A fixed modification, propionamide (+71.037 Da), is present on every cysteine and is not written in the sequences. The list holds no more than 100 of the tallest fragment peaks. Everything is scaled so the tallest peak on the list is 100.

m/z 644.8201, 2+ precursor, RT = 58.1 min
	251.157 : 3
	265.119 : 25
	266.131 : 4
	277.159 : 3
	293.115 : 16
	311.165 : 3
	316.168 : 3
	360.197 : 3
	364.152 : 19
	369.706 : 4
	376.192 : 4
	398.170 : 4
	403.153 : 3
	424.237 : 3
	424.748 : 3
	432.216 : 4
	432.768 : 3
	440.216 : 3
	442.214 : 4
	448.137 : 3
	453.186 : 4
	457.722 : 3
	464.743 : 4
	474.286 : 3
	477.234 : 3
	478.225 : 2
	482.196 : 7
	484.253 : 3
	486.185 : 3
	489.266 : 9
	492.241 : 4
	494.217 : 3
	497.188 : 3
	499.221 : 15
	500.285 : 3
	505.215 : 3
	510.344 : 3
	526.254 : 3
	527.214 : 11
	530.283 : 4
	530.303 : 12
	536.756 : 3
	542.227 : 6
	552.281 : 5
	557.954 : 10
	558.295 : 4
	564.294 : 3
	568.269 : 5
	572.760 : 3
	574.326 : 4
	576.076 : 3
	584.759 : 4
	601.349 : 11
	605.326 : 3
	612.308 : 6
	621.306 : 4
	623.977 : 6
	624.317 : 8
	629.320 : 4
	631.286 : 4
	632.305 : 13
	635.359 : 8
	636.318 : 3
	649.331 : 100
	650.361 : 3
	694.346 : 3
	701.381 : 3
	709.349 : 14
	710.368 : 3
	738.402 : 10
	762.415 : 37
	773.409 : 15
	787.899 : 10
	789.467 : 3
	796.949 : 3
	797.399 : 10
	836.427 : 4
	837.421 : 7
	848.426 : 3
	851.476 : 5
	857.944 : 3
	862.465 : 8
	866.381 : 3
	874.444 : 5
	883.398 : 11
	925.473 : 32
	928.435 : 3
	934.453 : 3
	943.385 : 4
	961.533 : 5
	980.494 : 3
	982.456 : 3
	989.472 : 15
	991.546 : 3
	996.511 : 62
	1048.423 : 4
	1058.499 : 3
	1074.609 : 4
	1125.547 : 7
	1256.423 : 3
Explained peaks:
  649.331 y5
  996.511 y8
  762.415 y6
  925.473 y7
  265.119 a2
  364.152 b3
  293.115 b2
  499.221 a4
  632.305 y5-NH3
  527.214 b4
  1125.547 y9
  552.281 y4
  477.234 internal EAYL
  316.168 y5-H2O^2+
  866.381 b7
Possible peptides:
1) YEAYLPETFR, probability 0.99
Formula: C61H85N13O18
Calculated mass: 1287.6136 Da
Matched intensity: 47%
Bonds covered: 7 of 9
Protein's organism: Homo sapiens
Cleavage: one end was not made by the enzyme

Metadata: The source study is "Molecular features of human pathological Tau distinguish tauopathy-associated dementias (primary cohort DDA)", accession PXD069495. Organism(s): Homo sapiens. Proteolysis was carried out with trypsin. Instrument | timsTOF Pro.